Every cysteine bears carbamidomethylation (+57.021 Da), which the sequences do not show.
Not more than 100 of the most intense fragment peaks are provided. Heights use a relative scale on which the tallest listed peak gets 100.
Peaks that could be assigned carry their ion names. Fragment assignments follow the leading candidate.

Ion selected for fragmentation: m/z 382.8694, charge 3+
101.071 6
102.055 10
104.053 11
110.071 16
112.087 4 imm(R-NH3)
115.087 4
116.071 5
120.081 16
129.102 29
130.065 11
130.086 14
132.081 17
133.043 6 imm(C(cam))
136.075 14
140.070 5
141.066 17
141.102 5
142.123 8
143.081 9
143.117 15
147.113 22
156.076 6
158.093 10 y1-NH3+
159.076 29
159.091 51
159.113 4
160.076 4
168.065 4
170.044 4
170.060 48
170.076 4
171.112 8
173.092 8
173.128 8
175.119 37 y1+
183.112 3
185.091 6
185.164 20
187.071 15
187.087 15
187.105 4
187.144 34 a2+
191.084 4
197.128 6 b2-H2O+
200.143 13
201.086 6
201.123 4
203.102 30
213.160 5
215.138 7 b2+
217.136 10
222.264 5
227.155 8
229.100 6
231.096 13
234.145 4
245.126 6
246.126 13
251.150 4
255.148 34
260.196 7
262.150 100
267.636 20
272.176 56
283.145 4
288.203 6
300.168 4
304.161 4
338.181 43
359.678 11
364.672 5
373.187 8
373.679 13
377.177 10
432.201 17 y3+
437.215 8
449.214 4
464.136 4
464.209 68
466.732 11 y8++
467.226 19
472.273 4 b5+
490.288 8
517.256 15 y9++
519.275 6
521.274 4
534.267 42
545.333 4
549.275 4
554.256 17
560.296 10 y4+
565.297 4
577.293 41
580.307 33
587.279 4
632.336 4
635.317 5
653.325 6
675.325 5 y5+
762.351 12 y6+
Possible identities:
* ITGLSDKPCR (0.90)
Chemical formula: C47H83N15O16S | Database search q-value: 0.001 | Order not fixed by the main ion series: G3-L4, P8-C9

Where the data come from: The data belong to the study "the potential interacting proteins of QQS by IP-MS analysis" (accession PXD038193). Biological source: Arabidopsis thaliana. Conditions of this sample: material: anthers; time: flower stage 12-15; genotype: QQS overexpression (35S:QQS-Flag); extract: anti-FLAG immunoprecipitation. Cleavage enzyme: trypsin. Fragmentation by HCD; spectra measured on LTQ.